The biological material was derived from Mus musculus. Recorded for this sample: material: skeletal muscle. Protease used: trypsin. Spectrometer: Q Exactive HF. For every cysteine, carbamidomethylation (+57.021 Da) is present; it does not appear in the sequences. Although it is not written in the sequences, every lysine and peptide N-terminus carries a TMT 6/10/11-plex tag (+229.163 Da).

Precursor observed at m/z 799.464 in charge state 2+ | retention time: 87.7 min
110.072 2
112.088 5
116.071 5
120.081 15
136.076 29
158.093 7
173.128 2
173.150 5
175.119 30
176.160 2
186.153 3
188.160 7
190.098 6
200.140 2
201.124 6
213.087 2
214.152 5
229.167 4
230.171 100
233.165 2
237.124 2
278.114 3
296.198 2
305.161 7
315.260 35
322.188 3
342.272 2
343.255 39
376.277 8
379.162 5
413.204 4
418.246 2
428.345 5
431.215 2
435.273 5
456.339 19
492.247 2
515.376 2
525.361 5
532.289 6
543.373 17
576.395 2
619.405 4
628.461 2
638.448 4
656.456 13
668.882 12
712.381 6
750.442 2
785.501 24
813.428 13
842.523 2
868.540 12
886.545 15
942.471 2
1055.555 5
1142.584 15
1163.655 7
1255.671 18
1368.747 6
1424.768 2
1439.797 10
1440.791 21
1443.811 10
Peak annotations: imm(R-NH3) = 112.088, imm(F) = 120.081, imm(Y) = 136.076, y_1-NH3 = 158.093, int. IS-CO = 173.128, y_1 = 175.119, int. IS = 201.124, tag ion = 230.171, int. YN = 278.114, y_2-NH3 = 305.161, a_1 = 315.260, y_2 = 322.188, b_1 = 343.255, int. TYN = 379.162, y_3-NH3 = 418.246, a_2 = 428.345, int. SLET = 431.215, y_3 = 435.273, b_2 = 456.339, int. TYNL = 492.247, a_3 = 515.376, b_3-H2O = 525.361, y_4-NH3 = 532.289, b_3 = 543.373, a_4 = 628.461, b_4-H2O = 638.448, b_4 = 656.456, y_5 = 712.381, b_5 = 785.501, y_6 = 813.428, b_6-H2O = 868.540, b_6 = 886.545, y_7 = 942.471, y_8 = 1055.555, y_9 = 1142.584, b_8 = 1163.655, y_10 = 1255.671
Candidate: IISLETYNLFR
Probability: 0.99
PTMs: only the fixed ones | Molecular formula: C72[13C]4H121N16[15N]O20 | Calculated monoisotopic mass: 1596.9078 Da | Share of listed intensity explained: 78% | Backbone bonds with an ion: 9 of 10 | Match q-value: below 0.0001 | Source protein: Plectin (Plec, Q9QXS1) | Protein positions: 3801-3811 | Taxon: Mus musculus | Observed mass: 1596.913 Da | Order taken from the database: Y7-N8